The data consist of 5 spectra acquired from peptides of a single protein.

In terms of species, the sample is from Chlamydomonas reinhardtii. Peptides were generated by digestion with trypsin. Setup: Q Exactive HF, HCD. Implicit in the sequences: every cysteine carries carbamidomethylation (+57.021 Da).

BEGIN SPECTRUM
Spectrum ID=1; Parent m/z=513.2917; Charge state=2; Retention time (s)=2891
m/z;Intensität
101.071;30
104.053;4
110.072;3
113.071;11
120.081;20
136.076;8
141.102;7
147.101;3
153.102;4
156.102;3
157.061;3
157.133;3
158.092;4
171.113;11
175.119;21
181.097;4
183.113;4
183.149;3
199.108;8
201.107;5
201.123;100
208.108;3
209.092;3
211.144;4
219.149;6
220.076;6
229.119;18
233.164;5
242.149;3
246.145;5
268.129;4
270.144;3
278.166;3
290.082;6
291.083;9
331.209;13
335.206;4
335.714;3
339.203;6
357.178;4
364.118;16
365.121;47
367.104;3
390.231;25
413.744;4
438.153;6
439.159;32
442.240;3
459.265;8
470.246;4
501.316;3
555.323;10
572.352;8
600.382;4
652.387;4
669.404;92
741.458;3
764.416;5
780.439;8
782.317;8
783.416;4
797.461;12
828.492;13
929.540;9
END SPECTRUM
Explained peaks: y1 +R 175.119 | y3 +GV 331.209 | y4 +Q 459.265 | y5 +L 572.352 | y6 +P 669.404 | y6 2+ 335.206 | y7 +Q 797.461 | b2 +DI 229.119 | b3 +Q 357.178 | y1-NH3 158.092 | y4-NH3 442.240 | y5-NH3 555.323 | y5-NH3 2+ 278.166 | y7-NH3 780.439 | a2 201.123 | int. PL-CO 183.149 | int. PL 211.144 | int. IQ 242.149 | int. IQP 339.203 | imm(Q) 101.071
Peptide call: DIQPLQGVR, probability 0.99

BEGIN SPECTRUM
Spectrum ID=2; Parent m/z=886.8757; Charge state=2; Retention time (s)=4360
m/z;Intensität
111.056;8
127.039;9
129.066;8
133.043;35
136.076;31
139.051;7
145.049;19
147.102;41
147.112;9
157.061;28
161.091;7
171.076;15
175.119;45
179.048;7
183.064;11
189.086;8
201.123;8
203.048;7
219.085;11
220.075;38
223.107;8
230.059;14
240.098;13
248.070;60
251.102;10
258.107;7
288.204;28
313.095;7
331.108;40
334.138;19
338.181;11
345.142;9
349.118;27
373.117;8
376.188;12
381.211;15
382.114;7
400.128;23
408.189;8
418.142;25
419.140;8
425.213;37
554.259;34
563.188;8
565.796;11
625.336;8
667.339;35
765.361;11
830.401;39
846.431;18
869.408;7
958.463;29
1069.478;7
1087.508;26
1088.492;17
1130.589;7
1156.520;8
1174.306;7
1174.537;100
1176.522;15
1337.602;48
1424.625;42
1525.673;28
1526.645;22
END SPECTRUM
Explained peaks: y1 +R 175.119 | y2 +Y 338.181 | y3 +S 425.213 | y4 +E 554.259 | y5 +L 667.339 | y6 +Y 830.401 | y7 +Q 958.463 | y8 +E 1087.508 | y9 +S 1174.537 | y10 +Y 1337.602 | y11 +S 1424.625 | y12 +T 1525.673 | b2 +CS 248.070 | b3 +T 349.118 | y3-NH3 408.189 | y9-H2O 1156.520 | b2-H2O 230.059 | b3-H2O 331.108 | b4-H2O 418.142 | a1 133.043 | a2 220.075 | int. ST-CO 161.091 | int. ST-H2O 171.076 | int. ST 189.086 | int. SY-CO 223.107 | int. EQ-H2O 240.098 | int. SY 251.102 | int. EQ 258.107 | int. SEQ 345.142 | imm(Y) 136.076
Peptide call: CSTSYSEQYLESYR, probability 0.99

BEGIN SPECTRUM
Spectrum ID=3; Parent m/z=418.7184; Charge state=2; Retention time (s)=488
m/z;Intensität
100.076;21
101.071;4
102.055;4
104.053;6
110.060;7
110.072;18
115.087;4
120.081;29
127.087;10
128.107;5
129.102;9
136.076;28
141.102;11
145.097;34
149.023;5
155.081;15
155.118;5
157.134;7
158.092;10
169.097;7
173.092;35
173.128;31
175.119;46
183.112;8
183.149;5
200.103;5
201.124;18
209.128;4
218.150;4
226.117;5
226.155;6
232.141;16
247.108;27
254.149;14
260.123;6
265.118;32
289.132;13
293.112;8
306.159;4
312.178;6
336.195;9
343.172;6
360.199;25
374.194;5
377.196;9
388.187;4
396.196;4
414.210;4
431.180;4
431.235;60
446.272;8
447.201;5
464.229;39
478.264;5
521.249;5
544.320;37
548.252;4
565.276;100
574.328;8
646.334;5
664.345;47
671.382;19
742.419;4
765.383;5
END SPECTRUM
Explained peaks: y1 +R 175.119 | y2 +M 306.159 | y3 +A 377.196 | y4 +S 464.229 | y5 +T 565.276 | y6 +V 664.345 | b2 +AT 173.092 | y1-NH3 158.092 | y2-NH3 289.132 | y4-NH3 447.201 | y5-NH3 548.252 | y6-H2O 646.334 | y7-H2O 2+ 374.194 | b2-H2O 155.081 | b3-H2O 254.149 | a2 145.097 | int. TV-CO 173.128 | int. TV-H2O 183.112 | int. TV 201.124 | int. TSA 260.123 | imm(M) 104.053
Peptide call: ATVTSAMR, probability 0.99

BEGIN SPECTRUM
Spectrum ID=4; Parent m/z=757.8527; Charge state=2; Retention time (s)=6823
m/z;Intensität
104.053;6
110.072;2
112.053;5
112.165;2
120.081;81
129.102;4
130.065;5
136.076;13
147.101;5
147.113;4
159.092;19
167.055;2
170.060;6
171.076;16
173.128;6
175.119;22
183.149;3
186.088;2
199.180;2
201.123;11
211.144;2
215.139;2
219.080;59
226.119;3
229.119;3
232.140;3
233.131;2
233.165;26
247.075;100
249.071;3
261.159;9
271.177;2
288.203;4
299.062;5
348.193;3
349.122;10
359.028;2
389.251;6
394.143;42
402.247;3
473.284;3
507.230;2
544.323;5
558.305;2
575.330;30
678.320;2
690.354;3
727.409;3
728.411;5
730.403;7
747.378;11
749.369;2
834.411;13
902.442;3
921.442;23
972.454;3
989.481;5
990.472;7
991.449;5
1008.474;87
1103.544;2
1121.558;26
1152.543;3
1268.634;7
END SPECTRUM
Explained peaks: y1 +R 175.119 | y2 +I 288.203 | y3 +T 389.251 | y4 +W 575.330 | y5 +D 690.354 | y6 +G 747.378 | y7 +S 834.411 | y8 +S 921.442 | y9 +S 1008.474 | y10 +I 1121.558 | y11 +F 1268.634 | b2 +DM 247.075 | b3 +F 394.143 | b4 +I 507.230 | y2-NH3 271.177 | y4-NH3 558.305 | y9-H2O 990.472 | y9-NH3 991.449 | y10-H2O 1103.544 | a2 219.080 | int. IS-CO 173.128 | int. IS 201.123 | int. TI 215.139 | int. FI-CO 233.165 | int. FI 261.159 | int. FIS 348.193 | imm(M) 104.053 | imm(F) 120.081 | imm(W) 159.092
Peptide call: DMFISSSGDWTIR, probability 0.99

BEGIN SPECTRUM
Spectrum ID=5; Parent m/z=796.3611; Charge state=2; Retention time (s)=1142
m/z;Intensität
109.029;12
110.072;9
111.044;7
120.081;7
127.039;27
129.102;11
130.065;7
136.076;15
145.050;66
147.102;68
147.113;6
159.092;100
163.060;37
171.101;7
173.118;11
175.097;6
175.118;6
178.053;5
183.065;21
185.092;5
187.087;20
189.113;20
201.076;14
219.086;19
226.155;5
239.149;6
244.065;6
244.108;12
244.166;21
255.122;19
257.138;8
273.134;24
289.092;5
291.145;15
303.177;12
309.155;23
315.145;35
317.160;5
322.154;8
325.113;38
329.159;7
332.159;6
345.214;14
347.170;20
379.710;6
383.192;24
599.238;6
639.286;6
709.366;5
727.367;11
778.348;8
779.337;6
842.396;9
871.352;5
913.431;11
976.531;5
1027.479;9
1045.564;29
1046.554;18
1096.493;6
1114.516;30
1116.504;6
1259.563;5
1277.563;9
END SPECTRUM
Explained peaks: y1 +K 147.113 | y2 +P 244.166 | y3 +T 345.214 | y7 727.367 | y8 +D 842.396 | y9 +A 913.431 | y10 +N 1027.479 | y11 +S 1114.516 | y12 +Y 1277.563 | y12 2+ 639.286 | b3 +AGW 315.145 | y1-H2O 129.102 | y2-H2O 226.155 | y7-H2O 709.366 | y11-H2O 1096.493 | y12-H2O 1259.563 | imm(H) 110.072 | imm(Y) 136.076 | imm(W) 159.092
Peptide call: AGWYSNADSGTHTPK, probability 0.99

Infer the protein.
Dynein axonemal intermediate chain 4 (BOP5, Q5XPS1).

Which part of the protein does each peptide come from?
AGWYSNADSGTHTPK (129-143), DIQPLQGVR (447-455), ATVTSAMR (456-463), CSTSYSEQYLESYR (889-902), DMFISSSGDWTIR (919-931).

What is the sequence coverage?
59/1057 residues (6%).